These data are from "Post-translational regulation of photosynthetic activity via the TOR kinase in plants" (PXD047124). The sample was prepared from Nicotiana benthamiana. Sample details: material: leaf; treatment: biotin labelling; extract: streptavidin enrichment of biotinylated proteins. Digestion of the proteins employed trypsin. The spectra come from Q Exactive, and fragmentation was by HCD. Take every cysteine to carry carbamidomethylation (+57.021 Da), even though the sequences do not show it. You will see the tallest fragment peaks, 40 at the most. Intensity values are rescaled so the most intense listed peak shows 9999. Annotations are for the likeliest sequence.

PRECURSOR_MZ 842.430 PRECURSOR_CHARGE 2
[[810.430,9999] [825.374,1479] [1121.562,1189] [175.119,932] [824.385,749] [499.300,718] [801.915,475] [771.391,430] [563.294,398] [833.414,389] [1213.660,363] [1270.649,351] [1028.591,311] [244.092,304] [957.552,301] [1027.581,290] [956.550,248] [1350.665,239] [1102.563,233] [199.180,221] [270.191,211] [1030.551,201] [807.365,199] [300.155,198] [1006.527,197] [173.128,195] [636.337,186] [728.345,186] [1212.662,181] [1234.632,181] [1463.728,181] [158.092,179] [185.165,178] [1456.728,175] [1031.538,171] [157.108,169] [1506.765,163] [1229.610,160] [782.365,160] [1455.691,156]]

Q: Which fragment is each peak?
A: 175.119 = y1, 563.294 = y4, 807.365 = y6, 270.191 = b2, 1006.527 = b8, 1121.562 = b9, 1234.632 = b10, 157.108 = y1-H2O, 158.092 = y1-NH3, 499.300 = y4-CH4SO, 1350.665 = y11-CH4SO, 810.430 = precursor-CH4SO++, 833.414 = precursor-H2O++

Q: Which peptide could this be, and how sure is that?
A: RIPFSYLEDIQM(ox)R [99%]

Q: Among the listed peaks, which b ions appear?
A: b2, b8, b9 and b10.

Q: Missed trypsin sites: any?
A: No cut occurred after R1, so the count is 1.

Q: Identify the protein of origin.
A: Vesicle-associated membrane protein 714 isoform X1 (LOC104237012, A0A1U7XR09, Nicotiana sylvestris), residues 74 to 86 (not unique: other genes encoding it, 2).